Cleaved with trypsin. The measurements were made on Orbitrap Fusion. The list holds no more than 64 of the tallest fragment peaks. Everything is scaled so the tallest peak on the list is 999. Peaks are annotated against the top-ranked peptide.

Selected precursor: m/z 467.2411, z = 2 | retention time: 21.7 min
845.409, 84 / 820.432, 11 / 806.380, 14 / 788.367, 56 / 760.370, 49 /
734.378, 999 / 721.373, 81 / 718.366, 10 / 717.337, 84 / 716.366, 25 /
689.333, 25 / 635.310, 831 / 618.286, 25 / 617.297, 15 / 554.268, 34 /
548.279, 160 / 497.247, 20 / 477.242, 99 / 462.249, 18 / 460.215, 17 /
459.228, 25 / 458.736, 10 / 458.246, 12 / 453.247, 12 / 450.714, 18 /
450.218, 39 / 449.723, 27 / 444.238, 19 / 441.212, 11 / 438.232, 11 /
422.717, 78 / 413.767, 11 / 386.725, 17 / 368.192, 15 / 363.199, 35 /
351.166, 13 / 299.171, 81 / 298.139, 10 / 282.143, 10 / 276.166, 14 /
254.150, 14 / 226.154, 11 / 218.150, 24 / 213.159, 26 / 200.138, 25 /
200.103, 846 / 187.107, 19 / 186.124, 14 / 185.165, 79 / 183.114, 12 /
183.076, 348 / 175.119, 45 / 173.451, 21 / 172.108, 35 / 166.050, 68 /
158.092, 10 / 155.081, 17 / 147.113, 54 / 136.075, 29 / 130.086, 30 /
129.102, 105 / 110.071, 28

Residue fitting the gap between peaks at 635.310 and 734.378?
The gap is 99.068, which matches valine (V), residue mass 99.068.

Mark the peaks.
{"158.092": "y1-NH3", "172.108": "a2", "175.119": "y1", "183.076": "b2-NH3", "187.107": "int(VS)", "200.103": "b2", "276.166": "y2", "282.143": "b3-NH3", "299.171": "b3", "363.199": "y3", "368.192": "b4-H2O", "422.717": "y8-H2O²⁺", "459.228": "y4-H2O", "460.215": "y4-NH3", "477.242": "y4", "548.279": "y5", "617.297": "y6-H2O", "618.286": "y6-NH3", "635.310": "y6", "716.366": "y7-H2O", "734.378": "y7", "845.409": "y8-NH3"}

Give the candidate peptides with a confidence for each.
1. AQVSANSTR | confident, 99%
Apparently also in the isolation window: RNPEGYAK (2+), giving y1 147.113, y2 218.150, y4 438.232, b4 497.247, b5 554.268, b7 788.367